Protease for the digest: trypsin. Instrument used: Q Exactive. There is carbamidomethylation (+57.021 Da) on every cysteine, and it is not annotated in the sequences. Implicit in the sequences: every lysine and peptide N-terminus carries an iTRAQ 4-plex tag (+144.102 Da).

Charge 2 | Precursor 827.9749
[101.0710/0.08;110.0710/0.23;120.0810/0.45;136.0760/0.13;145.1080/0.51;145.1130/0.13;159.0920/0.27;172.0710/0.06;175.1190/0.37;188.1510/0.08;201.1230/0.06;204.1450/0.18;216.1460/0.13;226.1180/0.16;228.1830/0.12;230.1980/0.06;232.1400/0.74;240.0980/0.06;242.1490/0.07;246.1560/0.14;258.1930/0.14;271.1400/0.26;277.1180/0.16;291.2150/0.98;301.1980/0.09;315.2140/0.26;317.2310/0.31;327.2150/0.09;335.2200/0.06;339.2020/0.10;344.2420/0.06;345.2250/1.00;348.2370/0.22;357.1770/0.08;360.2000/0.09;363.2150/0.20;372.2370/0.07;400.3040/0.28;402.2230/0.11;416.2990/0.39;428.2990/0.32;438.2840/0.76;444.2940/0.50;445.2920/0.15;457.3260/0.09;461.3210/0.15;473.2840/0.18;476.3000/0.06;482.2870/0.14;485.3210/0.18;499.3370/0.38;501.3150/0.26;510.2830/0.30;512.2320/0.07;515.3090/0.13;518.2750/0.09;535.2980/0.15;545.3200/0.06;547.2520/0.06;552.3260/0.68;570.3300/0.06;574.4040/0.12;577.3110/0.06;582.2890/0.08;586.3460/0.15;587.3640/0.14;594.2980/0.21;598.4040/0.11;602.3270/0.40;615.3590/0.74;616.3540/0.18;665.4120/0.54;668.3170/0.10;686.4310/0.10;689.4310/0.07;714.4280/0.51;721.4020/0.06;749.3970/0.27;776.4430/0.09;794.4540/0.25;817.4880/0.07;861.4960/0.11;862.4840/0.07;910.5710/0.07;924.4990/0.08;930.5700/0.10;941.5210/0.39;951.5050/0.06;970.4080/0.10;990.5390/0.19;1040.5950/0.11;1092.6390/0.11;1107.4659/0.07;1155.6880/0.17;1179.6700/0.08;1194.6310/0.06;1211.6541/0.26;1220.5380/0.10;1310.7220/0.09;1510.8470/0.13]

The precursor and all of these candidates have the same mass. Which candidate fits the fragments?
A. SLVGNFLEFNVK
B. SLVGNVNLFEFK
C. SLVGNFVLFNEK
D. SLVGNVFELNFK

Answer D: SLVGNVFELNFK. Matching b and y ions: 9 for A, 12 for B, 11 for C and 17 for D.

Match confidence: very high, 99%
What each peak is: 345.2250 [b(2)] | 291.2150 [y(1)] | 438.2840 [y(2)] | 615.3590 [b(5)] | 232.1400 [b(1)] | 552.3260 [y(3)] | 665.4120 [y(4)] | 714.4280 [b(6)] | 145.1080 [cleaved tag] | 444.2940 [b(3)] | 120.0810 [immonium F] | 941.5210 [y(6)] | 416.2990 [a(3)] | 317.2310 [a(2)] | 271.1400 [int. VGN] | 501.3150 [b(4)] | 1211.6541 [y(9)] | 794.4540 [y(5)] | 990.5390 [b(8)] | 204.1450 [a(1)] | 277.1180 [int. FE] | 535.2980 [y(3)-NH3] | 587.3640 [a(5)] | 1040.5950 [y(7)] | 861.4960 [b(7)] | 686.4310 [a(6)] | 1310.7220 [y(10)] | 327.2150 [b(2)-H2O] | 776.4430 [y(5)-H2O] | 357.1770 [int. ELN] | 924.4990 [y(6)-NH3] | 1194.6310 [y(9)-NH3] | 172.0710 [int. GN]